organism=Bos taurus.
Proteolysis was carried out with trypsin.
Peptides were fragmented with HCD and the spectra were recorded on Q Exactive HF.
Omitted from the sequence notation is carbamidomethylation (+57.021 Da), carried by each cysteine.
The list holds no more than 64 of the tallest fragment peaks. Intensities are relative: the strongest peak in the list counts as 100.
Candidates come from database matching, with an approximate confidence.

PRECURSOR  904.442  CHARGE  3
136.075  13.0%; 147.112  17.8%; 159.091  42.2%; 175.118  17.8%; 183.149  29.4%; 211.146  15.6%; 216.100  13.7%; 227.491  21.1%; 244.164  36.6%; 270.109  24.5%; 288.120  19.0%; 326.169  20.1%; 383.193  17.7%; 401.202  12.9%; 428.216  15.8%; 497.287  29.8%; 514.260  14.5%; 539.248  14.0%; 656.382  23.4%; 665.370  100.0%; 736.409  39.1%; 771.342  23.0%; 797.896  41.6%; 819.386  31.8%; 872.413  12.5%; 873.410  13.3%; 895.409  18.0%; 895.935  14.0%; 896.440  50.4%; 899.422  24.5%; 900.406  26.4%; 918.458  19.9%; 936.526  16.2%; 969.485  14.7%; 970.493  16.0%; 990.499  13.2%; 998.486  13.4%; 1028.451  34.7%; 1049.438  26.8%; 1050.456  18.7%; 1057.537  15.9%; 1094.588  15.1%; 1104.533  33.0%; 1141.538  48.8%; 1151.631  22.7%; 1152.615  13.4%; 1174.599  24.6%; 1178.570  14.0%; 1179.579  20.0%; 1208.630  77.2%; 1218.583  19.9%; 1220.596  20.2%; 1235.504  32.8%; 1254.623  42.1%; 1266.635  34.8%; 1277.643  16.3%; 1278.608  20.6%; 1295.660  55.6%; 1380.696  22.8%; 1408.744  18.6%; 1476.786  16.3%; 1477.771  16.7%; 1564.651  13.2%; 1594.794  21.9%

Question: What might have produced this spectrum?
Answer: QSTHFSTMEWPIDGGTSLAPAPPQR
Estimated probability: 0.90

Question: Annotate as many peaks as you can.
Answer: immonium W (159.09), y1 (175.12), b2 (216.10), int(PID) (326.17), int(PIDG) (383.19), y4 (497.29), y6 (665.37), y7 (736.41), b7-H2O (771.34), y17++ (896.44), y9 (936.53), b9 (1049.44), y11 (1094.59), y12 (1151.63), b10 (1235.50), y13 (1266.64), y15 (1476.79)
Further peaks fit a co-eluting peptide: GETLLSPLVMCGPHGLK [z=2] - y1 (147.11), b3 (288.12), b4 (401.20), y8 (899.42), y9 (998.49), y11 (1208.63), y12 (1295.66), y13 (1408.74)